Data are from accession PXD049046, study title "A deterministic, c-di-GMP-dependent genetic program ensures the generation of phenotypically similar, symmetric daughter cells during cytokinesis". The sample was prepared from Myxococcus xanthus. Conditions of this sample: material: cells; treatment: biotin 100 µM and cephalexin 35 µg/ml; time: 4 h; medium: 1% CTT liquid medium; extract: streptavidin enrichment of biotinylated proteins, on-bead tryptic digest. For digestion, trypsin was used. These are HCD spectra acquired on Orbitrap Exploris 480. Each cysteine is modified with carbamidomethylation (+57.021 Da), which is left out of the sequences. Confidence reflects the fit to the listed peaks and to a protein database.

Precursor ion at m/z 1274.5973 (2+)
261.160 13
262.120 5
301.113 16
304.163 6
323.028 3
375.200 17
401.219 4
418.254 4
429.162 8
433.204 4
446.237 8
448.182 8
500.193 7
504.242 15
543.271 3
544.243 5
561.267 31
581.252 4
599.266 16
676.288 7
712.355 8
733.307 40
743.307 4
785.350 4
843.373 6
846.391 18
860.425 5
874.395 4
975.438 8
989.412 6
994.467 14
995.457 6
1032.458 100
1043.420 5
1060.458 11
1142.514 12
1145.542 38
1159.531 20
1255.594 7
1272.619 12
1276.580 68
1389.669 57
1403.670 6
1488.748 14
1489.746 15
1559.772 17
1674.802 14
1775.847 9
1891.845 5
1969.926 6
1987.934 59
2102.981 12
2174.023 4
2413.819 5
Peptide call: LFNADPDTDAVIMIGEIGGDAEER (high)
Modifications: none
Formula: C108H170N28O41S
Monoisotopic mass: 2547.1799 Da
Explained intensity: 91%
Source protein: Succinate--CoA ligase [ADP-forming] subunit alpha (sucD, Q1D6I8)
Organism: Myxococcus xanthus
Explained peaks: y10 = 1032.46, y12 = 1276.58, y19 = 1987.93, y13 = 1389.67, y7 = 733.31, y11 = 1145.54, b5 = 561.27, b11 = 1159.53, y8 = 846.39, b3 = 375.20, y15 = 1559.77, internal NAD = 301.11, internal PDTDAV = 599.27, y14 M+1 = 1489.75, y4 = 504.24, y14 = 1488.75, y19++ = 994.47, y16 = 1674.80, b2 = 261.16, b12 = 1272.62, y20 = 2102.98, b11-NH3 = 1142.51, b10 = 1060.46, y17 = 1775.85, b4 = 446.24, internal DPDT = 429.16, y9 = 975.44, internal FNAD = 448.18, b12-NH3 = 1255.59, y6 = 676.29, b13 = 1403.67, b9 = 989.41, y2 = 304.16, y19-H2O = 1969.93, internal FN = 262.12, b10-NH3 = 1043.42, b5-NH3 = 544.24, b8 = 874.40, y21 = 2174.02, y3 = 433.20